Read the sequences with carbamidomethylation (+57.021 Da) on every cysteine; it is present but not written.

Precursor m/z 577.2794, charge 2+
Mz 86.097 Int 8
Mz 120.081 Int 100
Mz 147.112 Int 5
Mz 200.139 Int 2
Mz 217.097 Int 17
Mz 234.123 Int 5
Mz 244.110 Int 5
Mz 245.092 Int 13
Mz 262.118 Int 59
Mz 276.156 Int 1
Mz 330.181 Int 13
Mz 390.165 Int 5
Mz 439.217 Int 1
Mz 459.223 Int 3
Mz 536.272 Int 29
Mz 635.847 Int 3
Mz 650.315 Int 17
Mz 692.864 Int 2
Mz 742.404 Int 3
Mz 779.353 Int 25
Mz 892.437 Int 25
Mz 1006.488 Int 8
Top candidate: FNIENPYEK
Conf.: 99%
Modified residues: none | Molecular formula: C53H76N12O17 | Calculated mass: 1152.5451 Da | Share of listed intensity explained: 88% | Bond coverage: 8 of 8 | Protein's organism: Pseudomonas putida | Observed mass: 1152.544 Da | Residues whose order the peaks leave open: none
Ion assignments: 86.097 is Imm-L/I, 120.081 is Imm-F, 147.112 is y1, 234.123 is a2, 244.110 is b2-H2O, 245.092 is b2-NH3, 262.118 is b2, 276.156 is y2, 390.165 is PYE internal, 439.217 is y3, 536.272 is y4, 650.315 is y5, 779.353 is y6, 892.437 is y7, 1006.488 is y8

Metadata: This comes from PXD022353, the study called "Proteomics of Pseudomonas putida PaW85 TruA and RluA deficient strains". The sample was prepared from Pseudomonas putida KT2440. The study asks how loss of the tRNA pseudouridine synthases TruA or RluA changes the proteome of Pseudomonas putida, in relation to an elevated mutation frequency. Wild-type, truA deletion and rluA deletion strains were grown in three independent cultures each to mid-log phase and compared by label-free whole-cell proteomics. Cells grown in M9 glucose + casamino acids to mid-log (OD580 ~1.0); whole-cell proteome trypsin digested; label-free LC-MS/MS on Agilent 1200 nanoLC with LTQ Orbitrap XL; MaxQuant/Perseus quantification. Sample conditions: strain: PaW85 (KT2440 isogenic); material: whole cells; genotype: truA deletion; medium: M9 glucose + casamino acids; time: mid-log phase. Proteolytic enzyme: trypsin. Spectra were acquired on LTQ Orbitrap XL.